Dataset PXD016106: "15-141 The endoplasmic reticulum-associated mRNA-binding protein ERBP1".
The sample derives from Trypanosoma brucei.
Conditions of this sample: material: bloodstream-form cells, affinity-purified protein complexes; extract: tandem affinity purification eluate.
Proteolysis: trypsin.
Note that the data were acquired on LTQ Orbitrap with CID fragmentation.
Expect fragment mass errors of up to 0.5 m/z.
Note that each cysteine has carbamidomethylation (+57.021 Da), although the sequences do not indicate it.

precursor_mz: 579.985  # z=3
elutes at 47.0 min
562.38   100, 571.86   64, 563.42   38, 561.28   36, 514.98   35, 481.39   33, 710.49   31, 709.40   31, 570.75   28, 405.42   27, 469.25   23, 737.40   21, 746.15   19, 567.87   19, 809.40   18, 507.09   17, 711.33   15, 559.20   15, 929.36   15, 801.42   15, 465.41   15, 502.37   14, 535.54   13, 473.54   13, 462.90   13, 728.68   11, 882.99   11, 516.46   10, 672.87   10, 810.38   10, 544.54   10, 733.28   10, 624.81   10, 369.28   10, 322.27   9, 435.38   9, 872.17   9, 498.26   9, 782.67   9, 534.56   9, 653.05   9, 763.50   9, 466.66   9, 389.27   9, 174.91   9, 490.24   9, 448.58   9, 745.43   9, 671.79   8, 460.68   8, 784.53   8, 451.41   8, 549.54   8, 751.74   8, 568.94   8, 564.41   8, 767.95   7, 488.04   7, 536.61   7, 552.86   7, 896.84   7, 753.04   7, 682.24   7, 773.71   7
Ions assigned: y2+ +M[+15.9949]R (322.27) | y3+ +L (435.38) | y5+ +M[+15.9949]Q (710.49) | y6+ +V (809.40) | y6++ (405.42) | y7++ +Q (469.25) | y10++ +PTL (624.81) | y12++ +KL (745.43) | b4+ (490.24) | b7+ +PTL (801.42) | b8+ +Q (929.36) | b8++ (465.41) | b9++ +V (514.98) | b13++ (782.67) | y5+ M+1 (711.33) | y6+ M+1 (810.38)
Proposed peptide: TFKLPTLQVM[+15.9949]QLM[+15.9949]R
Estimated probability: 99%
Mods: oxidation on M10 and oxidation on M13 | Intensity explained: 26% | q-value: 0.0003 | Measured neutral mass: 1736.933 Da | Order not shown by the fragments: T1-F2, K3-L4, P5-L7, M10-Q11